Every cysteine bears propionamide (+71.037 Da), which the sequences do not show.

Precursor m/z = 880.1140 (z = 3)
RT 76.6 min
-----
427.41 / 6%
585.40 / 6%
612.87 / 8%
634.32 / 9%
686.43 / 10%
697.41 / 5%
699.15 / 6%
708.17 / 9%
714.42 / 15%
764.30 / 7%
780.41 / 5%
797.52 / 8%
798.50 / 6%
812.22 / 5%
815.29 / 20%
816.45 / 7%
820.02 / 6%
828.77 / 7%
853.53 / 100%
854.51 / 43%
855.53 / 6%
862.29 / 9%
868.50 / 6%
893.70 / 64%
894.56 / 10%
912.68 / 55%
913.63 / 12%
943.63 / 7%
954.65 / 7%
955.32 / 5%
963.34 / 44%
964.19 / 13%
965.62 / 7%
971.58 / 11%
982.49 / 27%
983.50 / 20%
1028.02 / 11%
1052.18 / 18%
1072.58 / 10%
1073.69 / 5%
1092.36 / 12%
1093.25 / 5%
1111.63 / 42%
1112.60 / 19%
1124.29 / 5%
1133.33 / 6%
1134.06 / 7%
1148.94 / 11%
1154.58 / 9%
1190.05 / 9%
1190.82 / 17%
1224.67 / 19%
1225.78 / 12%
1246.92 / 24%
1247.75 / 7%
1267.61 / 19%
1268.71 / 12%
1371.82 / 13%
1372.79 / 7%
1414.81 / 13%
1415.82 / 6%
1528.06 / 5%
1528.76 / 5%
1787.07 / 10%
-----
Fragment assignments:
853.53,y7
427.41,y7(2+)
982.49,y8 +E
1111.63,y9 +E
1224.67,y10 +I
612.87,y10(2+)
1371.82,y11 +F
912.68,y16(2+)
963.34,y17(2+) +T
1028.02,y18(2+) +E
1092.36,y19(2+) +E
1148.94,y20(2+) +L
585.40,b5
714.42,b6 +E
815.29,b7 +T
1154.58,b11
1267.61,b12 +I
634.32,b12(2+)
1414.81,b13 +F
708.17,b13(2+)
764.30,b14(2+) +I
893.70,b16(2+) +EE
1052.18,b19(2+) +PGY
1190.05,b21(2+) +YI
697.41,b6-NH3
686.43,y11(2+) or a6
1246.92,b22(2+) or y22-NH3(2+)
816.45,b7 iso1
854.51,y7 iso1
1112.60,y9 iso1
1225.78,y10 iso1
1268.71,b12 iso1
1372.79,y11 iso1
1415.82,b13 iso1
Plausible peptides: {"ENVLEETPAGNIFIEEPGYYILK": "99%"}
Monoisotopic mass: 2637.3214 Da; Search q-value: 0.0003; Observed mass: 2637.320 Da; Residues whose order the peaks leave open: E1-V3, P8-N11, P17-Y19, Y20-I21, L22-K23

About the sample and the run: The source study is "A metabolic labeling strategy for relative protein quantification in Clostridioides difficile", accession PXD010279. The origin of the sample is Clostridioides difficile 630. Sample conditions: strain: 630Δerm; material: cells; extract: cytosolic protein fraction; medium: brain heart infusion (BHI) complex medium; time: late exponential phase; internal standard: 15N-labelled cells grown on 15N-CDCM. Digestion protease: trypsin. The measurements used LTQ Orbitrap Velos as the mass spectrometer and CID for fragmentation. Fragment tolerance: 0.5 m/z.